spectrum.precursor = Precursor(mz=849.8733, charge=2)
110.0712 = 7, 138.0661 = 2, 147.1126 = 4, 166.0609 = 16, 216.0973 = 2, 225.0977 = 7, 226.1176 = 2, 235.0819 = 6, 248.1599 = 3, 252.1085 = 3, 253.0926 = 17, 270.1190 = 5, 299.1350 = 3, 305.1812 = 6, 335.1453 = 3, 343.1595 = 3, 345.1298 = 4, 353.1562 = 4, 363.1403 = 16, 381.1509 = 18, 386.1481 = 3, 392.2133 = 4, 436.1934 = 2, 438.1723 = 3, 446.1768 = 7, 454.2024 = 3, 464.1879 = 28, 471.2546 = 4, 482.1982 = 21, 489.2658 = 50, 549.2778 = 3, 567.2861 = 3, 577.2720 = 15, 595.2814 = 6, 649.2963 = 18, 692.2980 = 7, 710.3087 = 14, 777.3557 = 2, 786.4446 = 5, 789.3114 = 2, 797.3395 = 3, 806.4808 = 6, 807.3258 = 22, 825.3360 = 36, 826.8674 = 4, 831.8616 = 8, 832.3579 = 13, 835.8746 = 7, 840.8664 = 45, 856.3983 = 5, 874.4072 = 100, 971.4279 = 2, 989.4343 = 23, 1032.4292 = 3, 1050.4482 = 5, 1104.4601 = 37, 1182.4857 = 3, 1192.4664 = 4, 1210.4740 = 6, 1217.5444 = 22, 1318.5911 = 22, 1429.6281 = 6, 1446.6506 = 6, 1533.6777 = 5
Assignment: (fo)-HSQTIDDPQC(cam)PSGTK
How sure: 85%
Monoisotopic mass: 1697.7315 Da | Precursor mass error: +0.3 ppm | Intensity explained: 89% | Cleavages seen: 14 of 14 | Protein match: Collagen alpha-1(IV) chain (COL4A1, P02462) | Precursor neutral mass: 1697.732 Da | Order not fixed by the main ion series: none
Peak identities: y1 = 147.11, y2 = 248.16, y3 = 305.18, y4 = 392.21, y5 = 489.27, y6 = 649.30, y7 = 777.36, y8 = 874.41, y9 = 989.43, y10 = 1104.46, y11 = 1217.54, y12 = 1318.59, y13 = 1446.65, y14 = 1533.68, b1 = 166.06, b2 = 253.09, b3 = 381.15, b4 = 482.20, b5 = 595.28, b6 = 710.31, b7 = 825.34, b9 = 1050.45, b10 = 1210.47, y5-H2O = 471.25, y8-H2O = 856.40, y9-H2O = 971.43, y13-NH3 = 1429.63, b2-H2O = 235.08, b3-H2O = 363.14, b4-H2O = 464.19, b5-H2O = 577.27, b6-H2O = 692.30, b7-H2O = 807.33, b9-H2O = 1032.43, b10-H2O = 1192.47, a1 = 138.07, a2 = 225.10, a3 = 353.16, a4 = 454.20, a5 = 567.29, a7 = 797.34, a10 = 1182.49, precursor-H2O 2+ = 840.87, internal SQ = 216.10, internal PQ = 226.12, internal PSGT = 343.16, internal PQC(cam) = 386.15, imm. H = 110.07

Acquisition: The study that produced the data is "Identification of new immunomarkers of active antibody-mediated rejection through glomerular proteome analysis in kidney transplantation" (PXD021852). The biological source of the sample is Homo sapiens. Sample details: material: laser-microdissected glomeruli from FFPE kidney allograft biopsy. The digesting enzyme was trypsin. Acquisition instrument: Orbitrap Fusion Lumos.